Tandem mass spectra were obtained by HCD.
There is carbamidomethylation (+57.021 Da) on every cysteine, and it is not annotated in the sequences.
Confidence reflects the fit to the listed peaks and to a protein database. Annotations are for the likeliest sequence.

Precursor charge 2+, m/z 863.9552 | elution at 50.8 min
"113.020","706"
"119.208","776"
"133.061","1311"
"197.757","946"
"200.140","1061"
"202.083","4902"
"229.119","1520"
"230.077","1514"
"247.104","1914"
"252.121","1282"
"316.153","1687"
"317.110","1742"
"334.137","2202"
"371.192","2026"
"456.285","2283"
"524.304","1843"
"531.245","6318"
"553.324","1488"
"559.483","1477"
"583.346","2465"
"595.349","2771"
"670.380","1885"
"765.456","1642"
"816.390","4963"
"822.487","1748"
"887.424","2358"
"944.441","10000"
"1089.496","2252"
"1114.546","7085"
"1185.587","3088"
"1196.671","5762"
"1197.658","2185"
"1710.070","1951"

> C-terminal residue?
Asparagine (N).

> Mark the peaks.
133.06  y1
531.25  y5
816.39  y7
887.42  y8
944.44  y9
1114.55  y11
1185.59  y12
316.15  b3
670.38  b7
1196.67  b12
524.30  b5-H2O
595.35  b6-H2O
765.46  b8-H2O
822.49  b9-H2O
229.12  internal DL
371.19  internal LGAE

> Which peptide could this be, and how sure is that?
TVDLLAGLGAERPETAN
Confidence: 99%

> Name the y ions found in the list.
y1, y5, y7, y8, y9, y11 and y12.